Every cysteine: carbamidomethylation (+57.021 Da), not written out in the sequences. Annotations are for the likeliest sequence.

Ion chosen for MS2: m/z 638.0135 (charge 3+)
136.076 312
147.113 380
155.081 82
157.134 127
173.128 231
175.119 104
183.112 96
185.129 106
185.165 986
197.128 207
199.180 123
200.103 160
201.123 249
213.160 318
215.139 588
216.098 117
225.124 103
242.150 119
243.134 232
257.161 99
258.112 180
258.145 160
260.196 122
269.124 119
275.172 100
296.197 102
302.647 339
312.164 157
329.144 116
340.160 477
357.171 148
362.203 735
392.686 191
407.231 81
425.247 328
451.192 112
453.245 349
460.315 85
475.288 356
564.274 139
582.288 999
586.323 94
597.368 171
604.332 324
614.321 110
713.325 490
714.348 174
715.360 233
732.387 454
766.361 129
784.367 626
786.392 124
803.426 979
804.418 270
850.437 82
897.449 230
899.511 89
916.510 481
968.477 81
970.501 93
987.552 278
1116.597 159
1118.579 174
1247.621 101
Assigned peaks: 147.113 is y1, 275.172 is y2, 362.203 is y3, 475.288 is y4, 604.332 is y5, 732.387 is y6, 803.426 is y7, 916.510 is y8, 987.552 is y9, 1118.579 is y10, 1247.621 is y11, 850.437 is y17++, 213.160 is b2, 257.161 is y2-H2O, 258.145 is y2-NH3, 586.323 is y5-H2O, 715.360 is y6-NH3, 786.392 is y7-NH3, 185.165 is a2, 155.081 is internal PG, 157.134 is internal AL-CO, 173.128 is internal LS-CO, 183.112 is internal LS-H2O, 185.129 is internal AL, 197.128 is internal VP, 200.103 is internal AQ, 201.123 is internal LS, 215.139 is internal LE-CO, 216.098 is internal SQ, 225.124 is internal LE-H2O, 242.150 is internal GAL, 243.134 is internal LE, 269.124 is internal PGGG, 329.144 is internal AQE, 340.160 is internal PGGGA, 453.245 is internal PGGGAL
Top hit: LVPGGGALEMALAQELSQK (confidence 99%)
Calculated mass: 1911.0135 Da | Error: +2.7 ppm | Bond coverage: 12 of 18 | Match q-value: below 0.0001 | Source protein: T-complex protein 1 subunit gamma (EmuJ_000872100, A0A068YCU0) | Protein positions: 407-425 | Taxon: Echinococcus multilocularis | Residues the ladder does not order: L1-V2, P3-L8

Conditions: Sample source (organism): Echinococcus multilocularis. Conditions of this sample: material: metacestode vesicle tissue; method: nanoLC C18, Q Exactive, data-dependent label-free. For digestion, trypsin was used. Dissociation method: HCD.